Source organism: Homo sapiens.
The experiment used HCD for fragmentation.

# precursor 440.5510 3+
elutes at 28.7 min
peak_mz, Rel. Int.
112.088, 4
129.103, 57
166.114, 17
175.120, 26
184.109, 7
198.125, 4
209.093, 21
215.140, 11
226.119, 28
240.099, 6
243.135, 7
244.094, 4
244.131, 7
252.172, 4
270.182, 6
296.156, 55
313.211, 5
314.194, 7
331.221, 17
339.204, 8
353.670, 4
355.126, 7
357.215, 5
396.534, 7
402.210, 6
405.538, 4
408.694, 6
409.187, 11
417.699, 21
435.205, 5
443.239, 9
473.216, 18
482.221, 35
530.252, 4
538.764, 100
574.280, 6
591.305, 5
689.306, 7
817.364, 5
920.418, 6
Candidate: DKLEQDMERR - almost certain
Chemical formula: C52H90N18O20S
Calculated mass: 1318.6299 Da
Share of listed intensity explained: 77%
Cleavages seen: 8 of 9
Protein: Zinc finger CCCH domain-containing protein 15 (ZC3H15, Q8WU90)
Location: 268-277
Taxon: Homo sapiens
Fragment annotation:
  112.088 immonium R-NH3
  166.114 y(2)²⁺
  175.120 y(1)
  215.140 int. LE-CO
  226.119 b(2)-H2O
  243.135 int. LE
  244.094 int. QD
  244.131 b(2)
  296.156 y(4)²⁺
  313.211 y(2)-H2O
  314.194 y(2)-NH3
  331.221 y(2)
  339.204 b(3)-H2O
  353.670 y(5)²⁺
  357.215 b(3)
  402.210 y(9)³⁺
  408.694 y(6)-H2O²⁺
  409.187 y(6)-NH3²⁺
  417.699 y(6)²⁺
  443.239 y(3)-NH3
  473.216 y(7)-H2O²⁺
  482.221 y(7)²⁺
  530.252 y(8)-NH3²⁺
  538.764 y(8)²⁺
  574.280 y(4)-NH3
  591.305 y(4)
  689.306 y(5)-NH3
  817.364 y(6)-NH3